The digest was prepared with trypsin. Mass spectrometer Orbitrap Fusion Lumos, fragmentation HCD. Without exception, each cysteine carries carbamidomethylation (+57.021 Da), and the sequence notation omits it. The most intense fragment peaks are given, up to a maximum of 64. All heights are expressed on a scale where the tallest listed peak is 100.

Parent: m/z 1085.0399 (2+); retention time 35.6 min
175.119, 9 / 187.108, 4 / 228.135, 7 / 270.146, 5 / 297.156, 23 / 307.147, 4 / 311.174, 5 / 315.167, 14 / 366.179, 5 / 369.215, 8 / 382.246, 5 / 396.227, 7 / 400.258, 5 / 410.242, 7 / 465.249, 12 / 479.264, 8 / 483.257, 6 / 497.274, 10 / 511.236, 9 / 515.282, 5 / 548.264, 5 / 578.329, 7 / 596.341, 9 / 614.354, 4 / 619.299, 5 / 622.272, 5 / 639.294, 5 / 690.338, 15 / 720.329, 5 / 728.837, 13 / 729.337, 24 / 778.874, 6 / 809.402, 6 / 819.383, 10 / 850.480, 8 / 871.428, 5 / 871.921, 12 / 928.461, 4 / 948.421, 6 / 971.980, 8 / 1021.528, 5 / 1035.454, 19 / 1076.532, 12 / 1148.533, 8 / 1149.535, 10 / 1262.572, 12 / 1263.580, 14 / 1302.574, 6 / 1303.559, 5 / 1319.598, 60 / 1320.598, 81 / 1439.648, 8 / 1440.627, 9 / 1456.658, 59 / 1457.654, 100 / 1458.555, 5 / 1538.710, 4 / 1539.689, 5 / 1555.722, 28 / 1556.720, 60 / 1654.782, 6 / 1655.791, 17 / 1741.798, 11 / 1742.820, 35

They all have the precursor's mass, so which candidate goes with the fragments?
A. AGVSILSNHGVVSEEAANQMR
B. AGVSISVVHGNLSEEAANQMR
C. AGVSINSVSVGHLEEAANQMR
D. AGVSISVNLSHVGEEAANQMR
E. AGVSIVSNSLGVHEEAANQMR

The answer is B, AGVSISVVHGNLSEEAANQMR.

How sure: near certain
Ions assigned: 175.119: y1, 548.264: y4, 619.299: y5, 690.338: y6, 819.383: y7, 948.421: y8, 1035.454: y9, 1148.533: y10, 1262.572: y11, 1319.598: y12, 1456.658: y13, 728.837: y13++, 1555.722: y14, 1654.782: y15, 1741.798: y16, 871.428: y16++, 228.135: b3, 315.167: b4, 515.282: b6, 614.354: b7, 850.480: b9, 1021.528: b11, 1302.574: y12-NH3, 1439.648: y13-NH3, 720.329: y13-NH3++, 1538.710: y14-NH3, 297.156: b4-H2O, 410.242: b5-H2O, 497.274: b6-H2O, 596.341: b7-H2O, 1076.532: precursor-NH3++, 187.108: int. VS, 729.337: y13++ M+1, 1149.535: y10 M+1, 1263.580: y11 M+1, 1320.598: y12 M+1, 1457.654: y13 M+1